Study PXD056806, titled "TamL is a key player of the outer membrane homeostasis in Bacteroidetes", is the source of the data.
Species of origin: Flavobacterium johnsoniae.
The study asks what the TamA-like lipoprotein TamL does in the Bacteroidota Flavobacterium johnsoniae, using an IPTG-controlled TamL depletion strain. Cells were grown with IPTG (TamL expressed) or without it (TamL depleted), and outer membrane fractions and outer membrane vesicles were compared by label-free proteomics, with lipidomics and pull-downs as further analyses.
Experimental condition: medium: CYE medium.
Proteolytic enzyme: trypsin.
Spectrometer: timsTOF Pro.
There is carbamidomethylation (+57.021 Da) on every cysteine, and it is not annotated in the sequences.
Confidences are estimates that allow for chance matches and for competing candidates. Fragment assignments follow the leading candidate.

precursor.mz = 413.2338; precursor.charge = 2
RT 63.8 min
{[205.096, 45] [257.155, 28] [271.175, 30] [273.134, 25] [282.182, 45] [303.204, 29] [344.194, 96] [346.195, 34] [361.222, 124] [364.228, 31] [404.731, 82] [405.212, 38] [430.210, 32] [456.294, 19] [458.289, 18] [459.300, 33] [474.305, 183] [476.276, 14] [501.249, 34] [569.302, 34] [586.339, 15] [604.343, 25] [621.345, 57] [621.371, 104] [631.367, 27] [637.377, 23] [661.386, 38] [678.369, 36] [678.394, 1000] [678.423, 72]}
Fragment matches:
361.222  y3 +SVR
474.305  y4 +L
621.371  y5 +F
678.394  y6 +G
205.096  b2 +FG
344.194  y3-NH3
456.294  y4-H2O
604.343  y5-NH3
405.212  internal GFLS
Top hit: FGFLSVR
Probability: 0.99
Could also be: none in contention
Modified residues: none; Chemical formula: C40H60N10O9; Error: -1.7 ppm; Source protein: 3-oxoacyl-[acyl-carrier-protein] synthase-3 (SAMN05444388_101847, A0A1M6PZH4); Organism: Flavobacterium johnsoniae; Precursor neutral mass: 824.453 Da